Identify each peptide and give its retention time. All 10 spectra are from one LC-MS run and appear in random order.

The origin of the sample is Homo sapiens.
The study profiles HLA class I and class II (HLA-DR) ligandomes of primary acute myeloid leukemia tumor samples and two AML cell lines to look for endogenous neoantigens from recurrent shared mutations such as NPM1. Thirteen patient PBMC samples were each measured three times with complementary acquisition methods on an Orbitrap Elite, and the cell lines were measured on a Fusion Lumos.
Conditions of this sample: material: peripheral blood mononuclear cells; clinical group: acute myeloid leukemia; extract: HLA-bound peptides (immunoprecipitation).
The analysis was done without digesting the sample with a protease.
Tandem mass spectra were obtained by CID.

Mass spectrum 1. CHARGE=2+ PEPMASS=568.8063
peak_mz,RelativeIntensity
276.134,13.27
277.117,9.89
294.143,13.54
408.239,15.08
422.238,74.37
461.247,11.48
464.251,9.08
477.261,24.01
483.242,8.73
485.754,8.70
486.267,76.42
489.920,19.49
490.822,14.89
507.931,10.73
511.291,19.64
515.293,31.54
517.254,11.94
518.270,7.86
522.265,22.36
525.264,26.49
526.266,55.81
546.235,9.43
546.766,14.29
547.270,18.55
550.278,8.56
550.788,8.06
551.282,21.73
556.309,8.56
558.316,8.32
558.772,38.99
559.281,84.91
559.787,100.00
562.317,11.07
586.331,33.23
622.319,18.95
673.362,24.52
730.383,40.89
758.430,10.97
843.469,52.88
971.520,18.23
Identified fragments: 486.267 is b10(2+), 422.238 is b9(2+), 843.469 is b9, 730.383 is b8, 586.331 is b6, 515.293 is b5, 673.362 is b7, 477.261 is b10-H2O(2+), 551.282 is y5, 622.319 is y6, 971.520 is b10, 294.143 is y2, 276.134 is y2-H2O, 277.117 is y2-NH3, 464.251 is y4
Suggested sequence: RTSAVASGLQF
Certainty: 0.99
Runners-up: none in contention
RT: 104.0 min

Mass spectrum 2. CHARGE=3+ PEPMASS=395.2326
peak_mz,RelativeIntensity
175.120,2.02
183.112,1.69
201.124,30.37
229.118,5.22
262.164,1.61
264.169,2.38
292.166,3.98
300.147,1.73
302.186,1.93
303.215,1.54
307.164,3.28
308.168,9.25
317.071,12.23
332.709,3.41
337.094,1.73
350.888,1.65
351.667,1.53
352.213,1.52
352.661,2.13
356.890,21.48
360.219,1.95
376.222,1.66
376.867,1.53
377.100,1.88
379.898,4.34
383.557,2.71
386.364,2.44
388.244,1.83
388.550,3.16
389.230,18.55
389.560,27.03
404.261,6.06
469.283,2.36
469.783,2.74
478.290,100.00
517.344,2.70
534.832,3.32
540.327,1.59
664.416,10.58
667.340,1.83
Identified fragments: 478.290 is y7(2+), 201.124 is a2, 389.560 is prec-NH3(3+), 356.890 is y8(3+), 389.230 is prec-H2O(3+), 664.416 is y5, 404.261 is y3, 229.118 is b2, 292.166 is internal YK, 332.709 is y5(2+), 534.832 is y8(2+), 469.783 is y7-NH3(2+), 517.344 is y4, 264.169 is internal YK-CO, 469.283 is y7-H2O(2+), 175.120 is y1, 667.340 is b5, 388.244 is y6-NH3(2+), 303.215 is y2
Suggested sequence: DLYKFLTKR
Certainty: 0.99
Runners-up: none in contention
RT: 113.3 min

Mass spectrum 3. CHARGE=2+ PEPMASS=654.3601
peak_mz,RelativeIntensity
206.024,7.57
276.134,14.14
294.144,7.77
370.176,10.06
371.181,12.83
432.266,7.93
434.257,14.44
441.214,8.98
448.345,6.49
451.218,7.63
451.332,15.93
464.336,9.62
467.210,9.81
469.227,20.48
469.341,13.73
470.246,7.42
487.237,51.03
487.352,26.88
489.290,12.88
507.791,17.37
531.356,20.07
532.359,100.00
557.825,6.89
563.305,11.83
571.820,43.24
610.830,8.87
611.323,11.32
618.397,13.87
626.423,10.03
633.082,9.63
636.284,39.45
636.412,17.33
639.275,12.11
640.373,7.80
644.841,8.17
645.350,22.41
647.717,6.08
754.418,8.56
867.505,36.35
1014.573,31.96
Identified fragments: 571.820 is b10(2+), 867.505 is b8, 1014.573 is b9, 645.350 is prec-H2O(2+), 507.791 is b9(2+), 434.257 is b8(2+), 276.134 is y2-H2O, 563.305 is b10-NH3(2+), 441.214 is y3, 754.418 is b7, 640.373 is b6, 294.144 is y2
Suggested sequence: RVLEAANLFQF
Certainty: 0.99
Runners-up: none in contention
RT: 148.9 min

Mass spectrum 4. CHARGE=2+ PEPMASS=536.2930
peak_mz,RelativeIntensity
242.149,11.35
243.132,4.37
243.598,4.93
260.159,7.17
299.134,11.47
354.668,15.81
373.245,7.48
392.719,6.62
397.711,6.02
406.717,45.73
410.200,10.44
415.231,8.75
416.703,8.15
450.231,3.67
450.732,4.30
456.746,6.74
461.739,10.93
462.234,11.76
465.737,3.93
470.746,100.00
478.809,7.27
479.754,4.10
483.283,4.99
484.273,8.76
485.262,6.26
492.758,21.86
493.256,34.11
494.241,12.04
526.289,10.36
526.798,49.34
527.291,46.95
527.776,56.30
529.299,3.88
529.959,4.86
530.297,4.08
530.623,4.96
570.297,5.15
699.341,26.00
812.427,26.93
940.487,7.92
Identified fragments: 470.746 is b8(2+), 527.776 is prec-NH3(2+), 527.291 is prec-H2O(2+), 406.717 is b7(2+), 812.427 is b7, 699.341 is b6, 462.234 is b8-NH3(2+), 242.149 is y2-H2O, 461.739 is b8-H2O(2+), 484.273 is y4-H2O, 940.487 is b8, 373.245 is y3, 260.159 is y2, 485.262 is y4-NH3, 397.711 is b7-H2O(2+), 570.297 is b5, 243.132 is y2-NH3
Suggested sequence: NRLDAELQL
Certainty: 0.99
Runners-up: none in contention
RT: 118.1 min

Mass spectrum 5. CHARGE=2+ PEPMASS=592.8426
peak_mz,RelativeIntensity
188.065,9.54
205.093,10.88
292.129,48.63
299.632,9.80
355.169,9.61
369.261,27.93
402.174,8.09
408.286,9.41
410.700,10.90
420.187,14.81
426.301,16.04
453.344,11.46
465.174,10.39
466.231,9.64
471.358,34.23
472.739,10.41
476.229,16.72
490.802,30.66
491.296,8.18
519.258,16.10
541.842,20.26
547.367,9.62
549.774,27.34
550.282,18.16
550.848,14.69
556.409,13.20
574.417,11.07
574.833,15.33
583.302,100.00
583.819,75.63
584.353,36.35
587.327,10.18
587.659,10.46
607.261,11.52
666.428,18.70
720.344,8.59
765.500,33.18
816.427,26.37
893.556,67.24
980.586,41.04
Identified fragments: 893.556 is b9, 292.129 is y2, 980.586 is b10, 765.500 is b7, 490.802 is b10(2+), 369.261 is b3, 816.427 is y8, 666.428 is b6, 519.258 is y5, 420.187 is y4, 402.174 is y4-H2O
Suggested sequence: IVRPSIVGASW
Certainty: 0.99
Runners-up: none in contention
RT: 125.2 min

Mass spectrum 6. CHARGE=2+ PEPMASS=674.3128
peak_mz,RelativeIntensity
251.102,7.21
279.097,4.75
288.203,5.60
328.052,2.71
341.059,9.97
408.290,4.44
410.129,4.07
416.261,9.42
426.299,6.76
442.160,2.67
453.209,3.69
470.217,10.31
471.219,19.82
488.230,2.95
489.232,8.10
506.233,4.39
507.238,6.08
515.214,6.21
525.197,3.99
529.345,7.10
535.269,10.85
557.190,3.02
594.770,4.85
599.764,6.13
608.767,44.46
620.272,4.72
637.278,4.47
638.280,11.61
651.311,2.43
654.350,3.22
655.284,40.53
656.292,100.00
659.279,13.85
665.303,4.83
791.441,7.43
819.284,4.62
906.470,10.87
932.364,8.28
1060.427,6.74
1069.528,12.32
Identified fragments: 608.767 is b9(2+), 1069.528 is y8, 906.470 is y7, 535.269 is y8(2+), 416.261 is y3, 932.364 is b7, 791.441 is y6, 251.102 is a2, 529.345 is y4, 1060.427 is b8, 599.764 is b9-H2O(2+), 288.203 is y2, 665.303 is prec-H2O(2+), 279.097 is b2, 819.284 is b6, 557.190 is b4, 442.160 is b3
Suggested sequence: DYYDDFLQRL
Certainty: 0.99
Runners-up: none in contention
RT: 150.9 min

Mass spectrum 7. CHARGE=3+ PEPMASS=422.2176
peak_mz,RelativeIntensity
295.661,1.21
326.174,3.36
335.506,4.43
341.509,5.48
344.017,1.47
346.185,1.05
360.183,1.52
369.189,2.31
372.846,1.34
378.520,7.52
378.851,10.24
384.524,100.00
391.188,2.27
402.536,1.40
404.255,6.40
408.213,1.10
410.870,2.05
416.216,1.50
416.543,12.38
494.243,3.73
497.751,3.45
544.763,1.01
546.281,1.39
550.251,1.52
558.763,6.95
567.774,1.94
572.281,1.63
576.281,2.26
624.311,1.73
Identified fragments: 416.543 is prec-NH3(3+), 558.763 is b8-NH3(2+), 494.243 is b7-NH3(2+), 497.751 is y7(2+), 360.183 is b5(2+), 416.216 is y6(2+), 546.281 is y4, 295.661 is b4(2+)
Suggested sequence: NRYREREEL
Certainty: 0.99
Runners-up: none in contention
RT: 39.5 min

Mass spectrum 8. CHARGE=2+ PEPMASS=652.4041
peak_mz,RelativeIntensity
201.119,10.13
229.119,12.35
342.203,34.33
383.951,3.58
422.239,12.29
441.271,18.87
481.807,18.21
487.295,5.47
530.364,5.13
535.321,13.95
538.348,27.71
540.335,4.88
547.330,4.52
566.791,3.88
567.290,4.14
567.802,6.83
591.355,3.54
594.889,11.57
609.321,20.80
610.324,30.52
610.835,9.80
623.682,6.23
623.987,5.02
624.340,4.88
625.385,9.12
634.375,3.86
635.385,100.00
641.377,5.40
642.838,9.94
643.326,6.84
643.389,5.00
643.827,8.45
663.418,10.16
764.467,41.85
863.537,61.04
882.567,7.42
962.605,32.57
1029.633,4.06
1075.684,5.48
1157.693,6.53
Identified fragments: 863.537 is y7, 764.467 is y6, 342.203 is b3, 962.605 is y8, 538.348 is y9(2+), 441.271 is b4, 481.807 is y8(2+), 535.321 is y4, 229.119 is b2, 422.239 is y3, 594.889 is y10(2+), 663.418 is y5, 882.567 is b8, 1157.693 is b10, 1075.684 is y9, 540.335 is b5, 1029.633 is b9
Suggested sequence: DLLVVTKIFQK
Certainty: 0.99
Runners-up: none in contention
RT: 143.5 min

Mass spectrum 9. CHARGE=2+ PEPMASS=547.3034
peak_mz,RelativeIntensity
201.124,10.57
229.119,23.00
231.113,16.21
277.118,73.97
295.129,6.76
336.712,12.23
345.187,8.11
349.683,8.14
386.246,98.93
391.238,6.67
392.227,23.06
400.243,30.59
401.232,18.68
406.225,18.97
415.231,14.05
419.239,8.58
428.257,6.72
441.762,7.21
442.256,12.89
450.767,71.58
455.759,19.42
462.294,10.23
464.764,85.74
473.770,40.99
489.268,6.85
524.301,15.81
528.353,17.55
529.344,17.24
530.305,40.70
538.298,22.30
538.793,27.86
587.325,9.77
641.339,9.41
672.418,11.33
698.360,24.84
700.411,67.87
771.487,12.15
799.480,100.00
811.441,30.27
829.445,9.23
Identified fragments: 799.480 is b8, 464.764 is b9(2+), 277.118 is y2-H2O, 700.411 is b7, 530.305 is b5, 400.243 is b8(2+), 538.793 is prec-NH3(2+), 229.119 is internal VE, 538.298 is prec-H2O(2+), 455.759 is b9-H2O(2+), 771.487 is a8, 672.418 is a7, 201.124 is internal VE-CO, 587.325 is b6, 345.187 is b3, 489.268 is y4-H2O, 295.129 is y2, 391.238 is b8-H2O(2+)
Suggested sequence: RSTGKGIVEF
Certainty: 0.99
Runners-up: none in contention
RT: 74.1 min

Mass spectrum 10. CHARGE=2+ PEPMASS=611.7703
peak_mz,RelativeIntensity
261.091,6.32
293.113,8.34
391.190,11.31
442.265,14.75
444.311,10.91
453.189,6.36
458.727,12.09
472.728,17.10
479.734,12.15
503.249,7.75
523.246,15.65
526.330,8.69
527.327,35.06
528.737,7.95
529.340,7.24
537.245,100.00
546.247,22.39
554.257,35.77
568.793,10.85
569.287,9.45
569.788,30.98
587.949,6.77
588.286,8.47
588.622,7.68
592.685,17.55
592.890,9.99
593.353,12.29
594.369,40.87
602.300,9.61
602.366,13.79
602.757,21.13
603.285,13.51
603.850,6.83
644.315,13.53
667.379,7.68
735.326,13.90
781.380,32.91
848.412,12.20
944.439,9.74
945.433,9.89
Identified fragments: 537.245 is b8(2+), 554.257 is y8(2+), 781.380 is b6, 602.757 is prec-H2O(2+), 472.728 is b7(2+), 735.326 is y5, 644.315 is b5, 848.412 is y6, 479.734 is y7-H2O(2+), 391.190 is b6(2+), 944.439 is b7, 293.113 is internal YE, 528.737 is b8-NH3(2+), 261.091 is y2-H2O
Suggested sequence: DMQLRHYEM
Certainty: 0.99
Runners-up: none in contention
RT: 91.8 min